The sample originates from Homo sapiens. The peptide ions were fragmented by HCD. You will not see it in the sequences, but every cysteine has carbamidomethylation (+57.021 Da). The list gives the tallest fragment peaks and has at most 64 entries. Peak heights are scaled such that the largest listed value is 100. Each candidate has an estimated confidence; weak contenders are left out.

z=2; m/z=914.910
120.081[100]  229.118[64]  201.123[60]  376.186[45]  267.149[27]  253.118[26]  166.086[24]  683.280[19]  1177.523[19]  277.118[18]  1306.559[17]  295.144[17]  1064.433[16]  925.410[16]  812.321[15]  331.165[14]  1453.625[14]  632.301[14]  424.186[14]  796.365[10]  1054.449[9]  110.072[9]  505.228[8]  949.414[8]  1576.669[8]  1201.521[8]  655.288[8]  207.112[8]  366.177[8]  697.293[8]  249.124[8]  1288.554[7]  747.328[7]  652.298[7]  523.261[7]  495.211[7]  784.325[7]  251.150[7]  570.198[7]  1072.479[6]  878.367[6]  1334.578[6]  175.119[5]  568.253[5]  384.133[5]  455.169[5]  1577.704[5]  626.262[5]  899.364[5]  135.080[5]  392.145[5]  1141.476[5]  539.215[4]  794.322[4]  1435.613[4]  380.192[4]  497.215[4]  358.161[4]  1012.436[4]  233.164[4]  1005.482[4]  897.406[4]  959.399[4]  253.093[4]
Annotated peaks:
166.086 y1
253.118 y2
632.301 y5
747.328 y6
878.367 y7
949.414 y8
1064.433 y9
1177.523 y10
1306.559 y11
1453.625 y12
229.118 b2
376.186 b3
523.261 b4
652.298 b5
1334.578 b11
1288.554 y11-H2O
1435.613 y12-H2O
201.123 a2
249.124 internal FE-CO
251.150 internal HL
253.093 internal DH
267.149 internal FF-CO
277.118 internal FE
295.144 internal FF
358.161 internal ELD
366.177 internal DHL
380.192 internal HLE
384.133 internal MDH
424.186 internal FFE
455.169 internal AMDH
497.215 internal MDHL
505.228 internal FELD
110.072 immonium H
120.081 immonium F
Leading candidate: DLFFELDAMDHLESF
Probability: 99%
Alternatives: -
Modified residues: none
Theoretical neutral mass: 1827.8026 Da
Explained intensity: 73%
Backbone bonds with an ion: 12 of 14
Protein match: Putative RNA-binding protein Luc7-like 1 (LUC7L, Q9NQ29)
Location: 79-93
Protein's organism: Homo sapiens
Neutral mass: 1827.805 Da
Order not shown by the fragments: D1-L2, L12-E13